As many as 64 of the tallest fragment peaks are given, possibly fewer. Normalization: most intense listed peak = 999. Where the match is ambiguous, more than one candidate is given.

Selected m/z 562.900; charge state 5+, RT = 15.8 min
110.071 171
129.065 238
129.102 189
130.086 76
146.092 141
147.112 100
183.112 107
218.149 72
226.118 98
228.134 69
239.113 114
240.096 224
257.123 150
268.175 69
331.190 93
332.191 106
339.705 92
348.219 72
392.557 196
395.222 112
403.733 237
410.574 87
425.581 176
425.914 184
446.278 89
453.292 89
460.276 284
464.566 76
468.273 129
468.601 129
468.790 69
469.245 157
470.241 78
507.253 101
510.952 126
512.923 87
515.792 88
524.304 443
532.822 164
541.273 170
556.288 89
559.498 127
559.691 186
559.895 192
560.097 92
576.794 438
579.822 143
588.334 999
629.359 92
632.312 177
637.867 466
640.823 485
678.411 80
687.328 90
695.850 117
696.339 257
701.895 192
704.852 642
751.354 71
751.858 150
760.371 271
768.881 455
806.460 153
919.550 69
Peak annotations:
ion	m/z
y1	147.112
y2	218.149
y3	332.191
y4	469.245
y9(2+)	541.273
y10(2+)	576.794
y11(2+)	640.823
y12(2+)	704.852
y12(3+)	470.241
y13(2+)	768.881
y13(3+)	512.923
b4	453.292
b6(2+)	339.705
b7	806.460
b7(2+)	403.733
b8	919.550
b8(2+)	460.276
b9(2+)	524.304
b10(2+)	588.334
b10(3+)	392.557
b11(2+)	637.867
b11(3+)	425.581
b12(2+)	701.895
b13(3+)	510.952
y1-H2O	129.102
y1-NH3	130.086
y11-NH3(2+)	632.312
y12-NH3(2+)	696.339
y13-NH3(2+)	760.371
b2-NH3	268.175
b6-NH3(2+)	331.190
b7-NH3(2+)	395.222
b9-NH3(2+)	515.792
b10-NH3(2+)	579.822
b11-NH3(2+)	629.359
parent-NH3(5+)	559.498
internal-PQ	226.118
internal-QV	228.134
internal-QQ	257.123
imm. H	110.071
b11(3+)+i	425.914
What it could be: {"KRPAPQQIQQVQQQAVQNRN[Deamidated]HNAK": 0.55, "KRPAPQQIQQVQQQAVQN[Deamidated]RNHNAK": 0.30, "KRPAPQQIQQVQQQAVQ[Deamidated]NRNHNAK": 0.10}
Observed mass: 2809.464 Da

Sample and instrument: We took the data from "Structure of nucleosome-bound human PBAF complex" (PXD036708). The material is from Homo sapiens. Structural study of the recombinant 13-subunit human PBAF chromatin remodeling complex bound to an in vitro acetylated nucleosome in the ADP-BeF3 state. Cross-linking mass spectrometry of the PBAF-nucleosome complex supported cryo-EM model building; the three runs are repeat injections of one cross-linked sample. Sample conditions: strain: Expi293F; material: purified recombinant PBAF complex bound to acetylated nucleosome; treatment: DSS cross-linking with ADP-BeF3. Proteolysis: trypsin. Fragmentation by HCD; spectra measured on Q Exactive.